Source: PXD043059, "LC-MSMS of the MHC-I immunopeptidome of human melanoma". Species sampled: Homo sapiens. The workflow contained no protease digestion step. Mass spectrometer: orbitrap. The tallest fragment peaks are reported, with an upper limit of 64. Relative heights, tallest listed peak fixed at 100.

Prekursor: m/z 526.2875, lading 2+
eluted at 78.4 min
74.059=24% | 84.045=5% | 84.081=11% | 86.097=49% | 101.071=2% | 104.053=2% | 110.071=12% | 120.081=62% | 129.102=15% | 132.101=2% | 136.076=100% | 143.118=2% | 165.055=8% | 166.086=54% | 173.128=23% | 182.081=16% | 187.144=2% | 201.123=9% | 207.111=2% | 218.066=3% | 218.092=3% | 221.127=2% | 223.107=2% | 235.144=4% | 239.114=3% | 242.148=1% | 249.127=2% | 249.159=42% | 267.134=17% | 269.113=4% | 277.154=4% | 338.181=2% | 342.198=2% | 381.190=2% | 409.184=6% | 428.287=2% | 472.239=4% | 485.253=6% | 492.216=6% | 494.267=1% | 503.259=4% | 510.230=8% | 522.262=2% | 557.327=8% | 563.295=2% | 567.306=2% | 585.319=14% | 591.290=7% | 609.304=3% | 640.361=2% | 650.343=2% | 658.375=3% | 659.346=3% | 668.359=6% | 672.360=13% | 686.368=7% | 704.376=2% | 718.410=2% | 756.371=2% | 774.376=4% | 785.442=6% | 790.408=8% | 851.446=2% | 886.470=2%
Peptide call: TVKVEDLTF
Estimated confidence: 99%
PTMs: none | Calculated mass: 1050.5597 Da | Mass error: +0.7 ppm | Order not shown by the fragments: T1-V2, K3-V4
Peak assignments:
mz,ion
74.059,a1
84.045,imm(E-H2O)
84.081,imm(K-NH3)
86.097,imm(L/I)
120.081,imm(F)
166.086,y1
173.128,a2
201.123,b2
249.127,y2-H2O
267.134,y2
428.287,b4
472.239,internal KVED
557.327,b5
672.360,b6
785.442,b7
851.446,y7